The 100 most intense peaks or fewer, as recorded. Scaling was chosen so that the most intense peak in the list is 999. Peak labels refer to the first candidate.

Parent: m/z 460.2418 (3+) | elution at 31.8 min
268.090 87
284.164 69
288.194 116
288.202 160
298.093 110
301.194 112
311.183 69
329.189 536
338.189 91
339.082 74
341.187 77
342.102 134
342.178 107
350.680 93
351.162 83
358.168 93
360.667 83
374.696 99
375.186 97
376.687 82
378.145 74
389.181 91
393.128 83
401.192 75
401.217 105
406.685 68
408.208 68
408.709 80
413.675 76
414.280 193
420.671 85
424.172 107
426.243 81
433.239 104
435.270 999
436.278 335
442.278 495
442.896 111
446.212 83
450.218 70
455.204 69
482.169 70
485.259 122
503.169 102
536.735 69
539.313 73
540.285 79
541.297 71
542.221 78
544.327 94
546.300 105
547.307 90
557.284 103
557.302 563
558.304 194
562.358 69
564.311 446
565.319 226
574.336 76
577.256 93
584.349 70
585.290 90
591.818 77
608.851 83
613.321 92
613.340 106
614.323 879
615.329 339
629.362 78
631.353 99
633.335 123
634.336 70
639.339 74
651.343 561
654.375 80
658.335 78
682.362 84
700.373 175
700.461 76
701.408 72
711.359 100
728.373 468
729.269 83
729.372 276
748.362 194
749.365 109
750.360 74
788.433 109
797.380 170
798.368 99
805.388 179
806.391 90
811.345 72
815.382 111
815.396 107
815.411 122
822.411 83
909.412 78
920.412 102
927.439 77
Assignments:
y3: 435.270
b6: 614.323
b5: 557.302
y5: 651.343
b3: 329.189
b4: 442.278
b7: 728.373
y4: 564.311
b6 13C: 615.329
b7 13C: 729.372
y4 13C: 565.319
y6-NH3: 748.362
b5 13C: 558.304
a4: 414.280
y7-NH3: 805.388
a7: 700.373
b8-H2O: 797.380
y2: 288.202
y5-H2O: 633.335
a3: 301.194
y6-NH3 13C: 749.365
b8: 815.396
y4-H2O: 546.300
y8-NH3: 920.412
b8-NH3: 798.368
y7-NH3 13C: 806.391
y7: 822.411
y5-H2O 13C: 634.336
b3-H2O: 311.183
y11 3+: 408.208
Sequence: RATLDGNSEFLR, probability 99%
Mods: none
Monoisotopic mass: 1377.7001 Da
Backbone bonds with an ion: 9 of 11
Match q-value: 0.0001
Organism: Candidatus Lokiarchaeum

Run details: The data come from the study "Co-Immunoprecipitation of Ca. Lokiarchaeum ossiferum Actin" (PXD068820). The sample is from Candidatus Lokiarchaeum ossiferum. The sample: material: formaldehyde-crosslinked cell lysate; treatment: anti-Lokiactin antibody pull-down; extract: immunoprecipitation, on-bead digest. Digestion protease: trypsin. The measurements were made on timsTOF HT.